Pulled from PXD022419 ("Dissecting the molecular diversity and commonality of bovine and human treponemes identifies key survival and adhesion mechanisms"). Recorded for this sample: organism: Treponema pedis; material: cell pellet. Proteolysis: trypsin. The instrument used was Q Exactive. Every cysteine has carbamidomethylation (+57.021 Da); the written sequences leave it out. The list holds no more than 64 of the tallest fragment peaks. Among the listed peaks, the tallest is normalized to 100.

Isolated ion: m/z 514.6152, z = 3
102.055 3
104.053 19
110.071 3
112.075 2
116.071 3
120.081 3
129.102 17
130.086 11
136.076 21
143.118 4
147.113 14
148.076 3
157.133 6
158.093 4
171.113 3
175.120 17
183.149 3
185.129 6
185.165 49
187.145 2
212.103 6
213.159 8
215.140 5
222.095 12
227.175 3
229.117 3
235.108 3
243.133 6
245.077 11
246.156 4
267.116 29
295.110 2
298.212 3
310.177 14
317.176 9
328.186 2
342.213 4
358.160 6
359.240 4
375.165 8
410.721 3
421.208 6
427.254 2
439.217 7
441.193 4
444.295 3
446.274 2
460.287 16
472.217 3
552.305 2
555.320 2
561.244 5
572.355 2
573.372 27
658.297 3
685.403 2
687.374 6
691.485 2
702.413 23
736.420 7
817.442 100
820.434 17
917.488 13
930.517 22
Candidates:
* LANDTAVAVDQLGVR | 90%
PTMs: none; Calculated mass: 1540.8209 Da; Explained intensity: 8%; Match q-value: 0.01; Measured neutral mass: 1540.824 Da; Order not shown by the fragments: L1-A2, N3-V9, L12-V14
Annotation:
175.120  y1
444.295  y4
572.355  y5
687.374  y6
185.129  b2
158.093  y1-NH3
555.320  y5-NH3
157.133  a2
Likely co-fragmented peptide: VLDELTLAR, charge 2, m/z 515.30; its peaks: b2 213.159, y2 246.156, b3 328.186, y3 359.240, y4 460.287, y5 573.372, y6 702.413, y7 817.442